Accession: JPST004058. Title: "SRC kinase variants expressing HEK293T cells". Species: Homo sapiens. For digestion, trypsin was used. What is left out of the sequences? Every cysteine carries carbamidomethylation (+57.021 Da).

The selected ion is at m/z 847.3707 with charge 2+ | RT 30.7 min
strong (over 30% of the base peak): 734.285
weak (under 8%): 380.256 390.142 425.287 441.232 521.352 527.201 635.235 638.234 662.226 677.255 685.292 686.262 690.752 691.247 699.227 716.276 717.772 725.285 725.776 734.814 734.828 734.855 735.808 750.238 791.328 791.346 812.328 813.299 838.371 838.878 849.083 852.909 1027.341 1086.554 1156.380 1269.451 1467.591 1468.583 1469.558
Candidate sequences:
1) IIPTLEEY[Phospho]QHY[Phospho]K	99%
Mods: phosphorylation on Y8 and phosphorylation on Y11
Molecular formula: C72H110N16O27P2
Calculated monoisotopic mass: 1692.7202 Da
Matched intensity: 61%
Bonds covered: 6 of 11
Protein: Isoform 3 of Heterogeneous nuclear ribonucleoprotein K (HNRNPK, P61978-3)
Stretches of unproven order: P3-T4, E7-Q9, Y11-K12
Peak identities: [(390.142, "y2"), (441.232, "int PTLE"), (527.201, "y3"), (635.235, "y8^2"), (638.234, "y4-17"), (677.255, "y9-17^2"), (725.285, "y10-18^2"), (725.776, "y10-17^2"), (734.285, "y10^2"), (838.371, "prec-18^2"), (838.878, "prec-18^2+i"), (1027.341, "y6"), (1156.380, "y7"), (1269.451, "y8")]